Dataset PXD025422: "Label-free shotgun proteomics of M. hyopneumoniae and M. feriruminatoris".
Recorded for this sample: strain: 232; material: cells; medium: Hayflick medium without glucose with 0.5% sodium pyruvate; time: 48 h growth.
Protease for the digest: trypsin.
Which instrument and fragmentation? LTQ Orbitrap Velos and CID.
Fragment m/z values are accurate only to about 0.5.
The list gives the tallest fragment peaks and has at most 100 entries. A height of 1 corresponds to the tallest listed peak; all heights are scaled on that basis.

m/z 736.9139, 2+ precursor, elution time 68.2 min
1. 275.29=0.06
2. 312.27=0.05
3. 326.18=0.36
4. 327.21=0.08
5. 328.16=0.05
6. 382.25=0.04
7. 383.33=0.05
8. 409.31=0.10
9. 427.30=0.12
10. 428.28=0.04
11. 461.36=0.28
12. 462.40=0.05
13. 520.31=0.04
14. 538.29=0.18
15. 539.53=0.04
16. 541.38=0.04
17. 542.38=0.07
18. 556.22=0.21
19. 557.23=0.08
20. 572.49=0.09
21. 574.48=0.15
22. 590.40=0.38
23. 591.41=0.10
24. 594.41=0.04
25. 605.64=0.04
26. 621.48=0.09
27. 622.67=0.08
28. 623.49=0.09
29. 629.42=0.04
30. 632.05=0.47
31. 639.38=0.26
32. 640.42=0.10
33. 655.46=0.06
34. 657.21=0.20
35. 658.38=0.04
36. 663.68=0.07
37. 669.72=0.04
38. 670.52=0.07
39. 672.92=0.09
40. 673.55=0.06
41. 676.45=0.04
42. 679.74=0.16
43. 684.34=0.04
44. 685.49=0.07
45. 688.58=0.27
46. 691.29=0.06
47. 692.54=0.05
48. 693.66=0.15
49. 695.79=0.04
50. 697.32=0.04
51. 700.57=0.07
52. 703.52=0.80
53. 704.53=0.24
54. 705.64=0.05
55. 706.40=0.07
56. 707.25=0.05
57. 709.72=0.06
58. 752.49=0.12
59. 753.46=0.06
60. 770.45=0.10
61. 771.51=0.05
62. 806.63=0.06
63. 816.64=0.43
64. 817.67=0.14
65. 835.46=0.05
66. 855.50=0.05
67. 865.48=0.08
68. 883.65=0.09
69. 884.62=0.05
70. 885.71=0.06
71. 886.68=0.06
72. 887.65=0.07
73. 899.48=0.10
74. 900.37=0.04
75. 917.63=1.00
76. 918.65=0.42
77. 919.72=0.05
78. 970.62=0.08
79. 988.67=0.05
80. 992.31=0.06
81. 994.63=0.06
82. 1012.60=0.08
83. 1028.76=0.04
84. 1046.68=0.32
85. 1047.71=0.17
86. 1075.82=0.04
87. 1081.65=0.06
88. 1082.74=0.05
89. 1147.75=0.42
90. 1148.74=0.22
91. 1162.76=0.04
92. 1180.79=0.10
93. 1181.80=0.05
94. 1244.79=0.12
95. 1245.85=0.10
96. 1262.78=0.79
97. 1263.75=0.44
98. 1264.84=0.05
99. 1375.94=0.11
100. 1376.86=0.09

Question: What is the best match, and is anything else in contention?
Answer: PLDTETIIESVKK (high)

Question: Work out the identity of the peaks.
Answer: y2+ = 275.29, b3+ = 326.18, b4-H2O+ = 409.31, b4+ = 427.30, b4+ isotope = 428.28, y4+ = 461.36, y4+ isotope = 462.40, b5-H2O+ = 538.29, b5+ = 556.22, b5+ isotope = 557.23, y5-H2O+ = 572.49, y10++ = 574.48, y5+ = 590.40, y5+ isotope = 591.41, a6+ = 629.42, y11++ = 632.05, b6-H2O+ = 639.38, b6-H2O+ isotope = 640.42, y6-H2O+ = 685.49, y12++ = 688.58, y6+ = 703.52, y6+ isotope = 704.53, b7-H2O+ = 752.49, b7-H2O+ isotope = 753.46, b7+ = 770.45, b7+ isotope = 771.51, y7+ = 816.64, y7+ isotope = 817.67, a8+ = 855.50, b8-H2O+ = 865.48, b8+ = 883.65, b8+ isotope = 884.62, y8+ = 917.63, y8+ isotope = 918.65, b9-H2O+ = 994.63, b9+ = 1012.60, y9+ = 1046.68, y9+ isotope = 1047.71, b10-H2O+ = 1081.65, b10-H2O+ isotope = 1082.74, y10+ = 1147.75, y10+ isotope = 1148.74, y11-H2O+ = 1244.79, y11-H2O+ isotope = 1245.85, y11+ = 1262.78, y11+ isotope = 1263.75, y12+ = 1375.94, y12+ isotope = 1376.86

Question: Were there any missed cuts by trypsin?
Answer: The sequence shows 1: after K12.

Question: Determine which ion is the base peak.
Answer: m/z 917.63 is identified as y8+, representing the last 8 residues (TIIESVKK), charge 1+.

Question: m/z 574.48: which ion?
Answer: The peak at m/z 574.48 comes from y10++, that is, the last 10 residues (TETIIESVKK), charge 2+.

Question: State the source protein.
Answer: Pyruvate dehydrogenase (Lipoamide) e1-beta chain (pdhB, Q601D8, Mesomycoplasma hyopneumoniae), residues 250 to 262.